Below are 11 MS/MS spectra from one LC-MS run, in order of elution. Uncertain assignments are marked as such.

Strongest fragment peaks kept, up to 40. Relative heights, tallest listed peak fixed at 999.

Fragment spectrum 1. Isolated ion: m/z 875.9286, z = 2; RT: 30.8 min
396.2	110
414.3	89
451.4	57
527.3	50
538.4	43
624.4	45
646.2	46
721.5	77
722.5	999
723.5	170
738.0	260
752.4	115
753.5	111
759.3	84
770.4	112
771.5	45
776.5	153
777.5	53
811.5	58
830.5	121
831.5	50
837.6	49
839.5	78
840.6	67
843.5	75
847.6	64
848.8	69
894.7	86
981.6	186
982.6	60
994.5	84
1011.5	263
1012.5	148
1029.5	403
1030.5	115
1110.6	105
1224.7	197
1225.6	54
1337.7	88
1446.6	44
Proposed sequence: EFHLNESGDPSSK[iTRAQ8plex] (0.99)
Mass error: -2.9 ppm
Precursor neutral mass: 1749.843 Da
Stretches of unproven order: P10-S11
Ions assigned: 396.2 b3-H2O, 414.3 b3, 451.4 y1, 527.3 b4, 538.4 y2, 624.4 b5-NH3, 722.5 y4, 723.5 y4+i, 738.0 y11²⁺, 752.4 b6-H2O, 770.4 b6, 771.5 b6+i, 811.5 y12²⁺, 837.6 y5, 839.5 b7-H2O, 894.7 y6, 981.6 y7, 982.6 y7+i, 1011.5 b9-H2O, 1012.5 b9-H2O+i, 1029.5 b9, 1030.5 b9+i, 1110.6 y8, 1224.7 y9, 1225.6 y9+i, 1337.7 y10

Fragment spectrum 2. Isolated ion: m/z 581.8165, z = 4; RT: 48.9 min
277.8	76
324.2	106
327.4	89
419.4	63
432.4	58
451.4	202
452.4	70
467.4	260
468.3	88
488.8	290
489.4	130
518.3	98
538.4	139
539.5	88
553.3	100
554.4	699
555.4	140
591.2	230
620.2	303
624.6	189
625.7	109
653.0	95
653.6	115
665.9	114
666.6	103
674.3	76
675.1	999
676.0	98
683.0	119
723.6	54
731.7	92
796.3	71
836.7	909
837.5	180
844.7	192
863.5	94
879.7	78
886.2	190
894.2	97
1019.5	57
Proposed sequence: no confident match
Precursor neutral mass: 2323.237 Da

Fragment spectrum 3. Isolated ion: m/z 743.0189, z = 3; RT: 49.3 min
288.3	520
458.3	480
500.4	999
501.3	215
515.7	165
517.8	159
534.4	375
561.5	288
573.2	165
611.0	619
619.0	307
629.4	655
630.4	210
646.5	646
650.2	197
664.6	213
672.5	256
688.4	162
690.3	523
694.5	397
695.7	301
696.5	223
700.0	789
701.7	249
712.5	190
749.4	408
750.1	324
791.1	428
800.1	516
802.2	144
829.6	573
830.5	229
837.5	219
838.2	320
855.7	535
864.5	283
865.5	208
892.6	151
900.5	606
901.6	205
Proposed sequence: no confident match
Precursor neutral mass: 2226.035 Da

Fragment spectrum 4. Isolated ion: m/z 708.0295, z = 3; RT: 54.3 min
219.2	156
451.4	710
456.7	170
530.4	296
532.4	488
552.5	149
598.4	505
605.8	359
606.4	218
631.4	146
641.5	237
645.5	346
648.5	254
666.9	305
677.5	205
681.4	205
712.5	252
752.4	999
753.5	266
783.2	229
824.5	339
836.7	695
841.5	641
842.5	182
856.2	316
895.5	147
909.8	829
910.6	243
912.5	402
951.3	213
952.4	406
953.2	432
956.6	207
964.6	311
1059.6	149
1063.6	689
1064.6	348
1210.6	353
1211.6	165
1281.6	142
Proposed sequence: no reliable match
Precursor neutral mass: 2121.067 Da

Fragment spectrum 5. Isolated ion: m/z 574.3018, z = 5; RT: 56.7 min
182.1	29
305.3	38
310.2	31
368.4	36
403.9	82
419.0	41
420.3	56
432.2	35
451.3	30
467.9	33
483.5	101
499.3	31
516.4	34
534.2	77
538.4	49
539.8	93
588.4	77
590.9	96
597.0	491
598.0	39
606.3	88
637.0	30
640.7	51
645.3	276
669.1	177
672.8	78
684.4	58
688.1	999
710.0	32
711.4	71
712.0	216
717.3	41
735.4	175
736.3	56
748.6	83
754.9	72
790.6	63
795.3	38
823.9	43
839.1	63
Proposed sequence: [iTRAQ8plex]-DGEEAGAYDGPRTADGIVSHLK[iTRAQ8plex] with an M+1 precursor (0.90)
Precursor neutral mass: 2866.473 Da (M+1 peak)
Stretches of unproven order: G2-E3, D9-L21
Ions assigned: 403.9 b5²⁺, 420.3 b1, 451.3 y1, 590.9 y14³⁺, 606.3 b3, 645.3 y15³⁺, 669.1 y16³⁺, 688.1 y17³⁺, 717.3 b4-H2O, 735.4 b4, 736.3 b4+i, 748.6 y19-H2O³⁺

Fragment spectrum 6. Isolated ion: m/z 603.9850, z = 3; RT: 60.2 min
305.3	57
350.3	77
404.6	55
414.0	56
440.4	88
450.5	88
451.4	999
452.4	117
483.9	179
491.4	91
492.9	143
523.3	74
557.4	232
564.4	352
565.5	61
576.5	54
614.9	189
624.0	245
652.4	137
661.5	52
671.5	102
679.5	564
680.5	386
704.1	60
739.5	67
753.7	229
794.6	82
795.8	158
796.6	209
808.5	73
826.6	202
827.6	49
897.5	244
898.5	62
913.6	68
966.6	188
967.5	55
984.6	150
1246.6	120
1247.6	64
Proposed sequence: [iTRAQ8plex]-W[Dioxidation]ESSASFDLK[iTRAQ8plex] (0.85)
Mass error: -4.1 ppm
Precursor neutral mass: 1808.933 Da
Stretches of unproven order: S4-A5
Ions assigned: 440.4 b5-H2O²⁺, 451.4 y1, 452.4 y1+i, 483.9 b6-H2O²⁺ or y6-H2O²⁺, 492.9 y6²⁺ or b6²⁺, 523.3 b1, 557.4 b7-H2O²⁺, 564.4 y2, 565.5 y2+i, 614.9 b8-H2O²⁺, 624.0 b8²⁺, 652.4 b2, 661.5 y3-H2O, 671.5 b9-H2O²⁺, 679.5 y3, 739.5 b3, 826.6 y4, 827.6 y4+i, 897.5 b5, 898.5 b5+i, 913.6 y5, 966.6 b6-H2O, 967.5 b6-H2O+i, 984.6 b6 or y6, 1246.6 b8, 1247.6 b8+i

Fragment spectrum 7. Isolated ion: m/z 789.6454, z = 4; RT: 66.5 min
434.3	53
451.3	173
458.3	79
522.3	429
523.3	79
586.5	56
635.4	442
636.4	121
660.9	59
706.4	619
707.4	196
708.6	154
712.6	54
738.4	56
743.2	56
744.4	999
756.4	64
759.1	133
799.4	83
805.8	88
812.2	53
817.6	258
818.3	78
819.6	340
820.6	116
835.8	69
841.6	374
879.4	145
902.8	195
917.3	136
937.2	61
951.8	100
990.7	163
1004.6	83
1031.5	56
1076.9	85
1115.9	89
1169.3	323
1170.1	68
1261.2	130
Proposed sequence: unknown
Precursor neutral mass: 3154.552 Da

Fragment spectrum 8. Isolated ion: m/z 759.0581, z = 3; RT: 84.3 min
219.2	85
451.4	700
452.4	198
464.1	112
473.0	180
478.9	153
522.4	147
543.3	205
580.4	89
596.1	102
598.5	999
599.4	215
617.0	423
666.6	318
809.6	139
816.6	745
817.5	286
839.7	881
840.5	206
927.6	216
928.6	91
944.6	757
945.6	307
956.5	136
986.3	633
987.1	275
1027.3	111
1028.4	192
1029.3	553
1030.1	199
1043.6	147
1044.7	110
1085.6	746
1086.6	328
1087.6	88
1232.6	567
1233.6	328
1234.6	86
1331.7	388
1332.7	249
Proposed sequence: [iTRAQ8plex]-FQDNFEFVQW[Dioxidation]FK[iTRAQ8plex] (0.90)
Mass error: -2.0 ppm
Precursor neutral mass: 2274.152 Da
Stretches of unproven order: F1-Q2, D3-N4
Ions assigned: 451.4 y1, 473.0 y4²⁺, 478.9 b5²⁺, 522.4 y5²⁺, 543.3 b6²⁺, 580.4 b2, 596.1 y6²⁺, 598.5 y2, 599.4 y2+i, 617.0 b7²⁺, 666.6 b8²⁺, 809.6 b4, 816.6 y3, 817.5 y3+i, 839.7 b10²⁺, 927.6 y4-NH3, 944.6 y4, 945.6 y4+i, 956.5 b5, 1043.6 y5, 1044.7 y5+i, 1085.6 b6, 1086.6 b6+i, 1232.6 b7, 1233.6 b7+i, 1331.7 b8, 1332.7 b8+i

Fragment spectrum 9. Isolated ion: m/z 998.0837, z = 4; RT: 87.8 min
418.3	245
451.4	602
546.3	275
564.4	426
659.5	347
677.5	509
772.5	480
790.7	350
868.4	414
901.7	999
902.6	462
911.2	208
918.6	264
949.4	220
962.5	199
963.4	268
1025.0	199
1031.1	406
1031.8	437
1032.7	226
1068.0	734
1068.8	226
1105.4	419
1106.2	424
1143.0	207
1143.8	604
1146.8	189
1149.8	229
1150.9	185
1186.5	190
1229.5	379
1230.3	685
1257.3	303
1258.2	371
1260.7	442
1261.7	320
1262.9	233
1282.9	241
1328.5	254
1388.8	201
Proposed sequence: [iTRAQ8plex]-LQLLEPFDK[iTRAQ8plex]WDGK[iTRAQ8plex]DLEDLQILIK[iTRAQ8plex] with an M+3 precursor (0.95)
Precursor neutral mass: 3988.306 Da (M+3 peak)
Stretches of unproven order: P6-D8, K9-D14, L15-E16
Ions assigned: 418.3 b1, 451.4 y1, 546.3 b2, 564.4 y2, 659.5 b3, 677.5 y3, 772.5 b4, 790.7 y4, 901.7 b5, 902.6 b5+i, 918.6 y5, 1031.8 y6, 1032.7 y6+i, 1146.8 y7, 1260.7 b8, 1261.7 b8+i, 1388.8 y9

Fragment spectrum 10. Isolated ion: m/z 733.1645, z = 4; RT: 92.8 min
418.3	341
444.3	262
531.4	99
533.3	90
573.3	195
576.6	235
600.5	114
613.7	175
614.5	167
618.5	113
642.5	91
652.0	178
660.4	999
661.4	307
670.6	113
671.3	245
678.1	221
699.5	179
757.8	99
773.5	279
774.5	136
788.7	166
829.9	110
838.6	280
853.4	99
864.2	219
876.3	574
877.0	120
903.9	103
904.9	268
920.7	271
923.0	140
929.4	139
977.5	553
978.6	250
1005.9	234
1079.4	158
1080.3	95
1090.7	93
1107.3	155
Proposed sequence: [iTRAQ8plex]-ILSVPK[iTRAQ8plex]VDDEILGFISEATPR plus a sodium ion in place of a proton (+21.982 Da), site not determined (0.90)
Precursor neutral mass: 2928.629 Da
Ions assigned: 418.3 b1, 444.3 y4, 531.4 b2, 573.3 y5, 600.5 b3-H2O, 618.5 b3, 660.4 y6, 661.4 y6+i, 678.1 y12²⁺, 699.5 b4-H2O, 773.5 y7, 774.5 y7+i, 788.7 b9²⁺, 864.2 b10²⁺, 920.7 b11²⁺, 977.5 y9, 978.6 y9+i, 1005.9 b13²⁺, 1079.4 b14²⁺, 1090.7 y10, 1107.3 y17²⁺

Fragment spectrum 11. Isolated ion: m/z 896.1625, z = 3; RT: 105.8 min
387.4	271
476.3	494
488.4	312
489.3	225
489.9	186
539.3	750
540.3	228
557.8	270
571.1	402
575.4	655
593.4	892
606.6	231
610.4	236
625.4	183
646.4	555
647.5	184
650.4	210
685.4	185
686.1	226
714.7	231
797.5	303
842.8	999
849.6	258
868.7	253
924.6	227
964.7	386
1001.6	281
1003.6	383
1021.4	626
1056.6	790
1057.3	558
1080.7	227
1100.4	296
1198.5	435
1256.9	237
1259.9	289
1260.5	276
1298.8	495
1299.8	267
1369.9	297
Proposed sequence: [iTRAQ8plex]-GNPPLW[Dioxidation]LALASNLEDIASTLVR (0.35)
Precursor neutral mass: 2685.466 Da
Ions assigned: 387.4 y3, 476.3 b2, 488.4 y4, 575.4 y5, 646.4 y6, 647.5 y6+i, 685.4 b10²⁺, 686.1 y13-H2O²⁺, 842.8 b13²⁺, 964.7 b15²⁺, 1001.6 b6, 1003.6 y9, 1021.4 b16²⁺, 1056.6 b17²⁺, 1100.4 b18²⁺, 1256.9 b21²⁺, 1298.8 b9, 1299.8 b9+i, 1369.9 b10

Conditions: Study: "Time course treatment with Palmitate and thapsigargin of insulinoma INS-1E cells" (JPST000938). Organism(s): Rattus rattus. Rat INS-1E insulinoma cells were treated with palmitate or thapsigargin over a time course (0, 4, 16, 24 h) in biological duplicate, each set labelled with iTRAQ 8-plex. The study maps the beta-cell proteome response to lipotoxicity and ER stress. The sample: material: INS-1E insulinoma cells; strain: INS-1E. Digestion was done with trypsin. Instrument: LTQ Orbitrap Velos, CID. Fragment masses are of low resolution, good to about 0.5 m/z.